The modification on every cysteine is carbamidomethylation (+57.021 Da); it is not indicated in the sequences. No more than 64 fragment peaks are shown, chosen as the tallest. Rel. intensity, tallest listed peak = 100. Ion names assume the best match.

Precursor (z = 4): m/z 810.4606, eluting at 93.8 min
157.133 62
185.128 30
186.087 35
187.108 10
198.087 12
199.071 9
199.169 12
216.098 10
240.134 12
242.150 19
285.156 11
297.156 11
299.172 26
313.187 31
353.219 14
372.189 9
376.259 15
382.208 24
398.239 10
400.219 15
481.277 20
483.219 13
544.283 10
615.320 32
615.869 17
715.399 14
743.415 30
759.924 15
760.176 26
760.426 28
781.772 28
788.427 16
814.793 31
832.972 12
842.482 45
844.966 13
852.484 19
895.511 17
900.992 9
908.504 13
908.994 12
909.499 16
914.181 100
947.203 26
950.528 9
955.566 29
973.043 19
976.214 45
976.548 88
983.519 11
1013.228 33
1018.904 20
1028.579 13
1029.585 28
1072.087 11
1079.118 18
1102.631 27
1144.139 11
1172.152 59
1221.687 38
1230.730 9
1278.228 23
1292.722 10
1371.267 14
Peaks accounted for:
157.13	a2
185.13	b2
186.09	int. GQ
187.11	int. SV
198.09	int. QS-H2O
216.10	int. QS
242.15	int. LQ
285.16	int. VGQ
299.17	int. GQI
313.19	b3
372.19	int. QSVG
382.21	b4-H2O
398.24	int. VGQI
400.22	b4
481.28	b5-H2O
544.28	y5
615.32	y6
615.87	y11++
743.42	y7
781.77	y21+++
788.43	y14++
814.79	y22+++
842.48	y8
844.97	y15++
852.48	y23+++
908.99	y16++
909.50	y16++ iso1
914.18	y25+++
947.20	y26+++
955.57	y9
973.04	y17++
976.21	y27+++
976.55	y27+++ iso1
1018.90	y28+++
1029.59	y18++
1079.12	y19++
1102.63	y10
1172.15	y21++
1221.69	y22++
1230.73	y11
1278.23	y23++
Leading candidate: ALQSVGQIVGEVLKQLTEDKFIVKATNGPR
Certainty: 99%
Monoisotopic mass: 3237.8085 Da
Mass error: +1.5 ppm
Backbone bonds with an ion: 20 of 29

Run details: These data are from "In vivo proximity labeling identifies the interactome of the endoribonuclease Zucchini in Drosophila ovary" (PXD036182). The sample analysed here came from Drosophila melanogaster. Conditions of this sample: material: ovary; genotype: transgenic Zucchini-TurboID; treatment: bait: Zucchini-TurboID; extract: streptavidin-enriched biotinylated peptides. The digest was prepared with trypsin. How were the spectra acquired? On Orbitrap Eclipse, using HCD.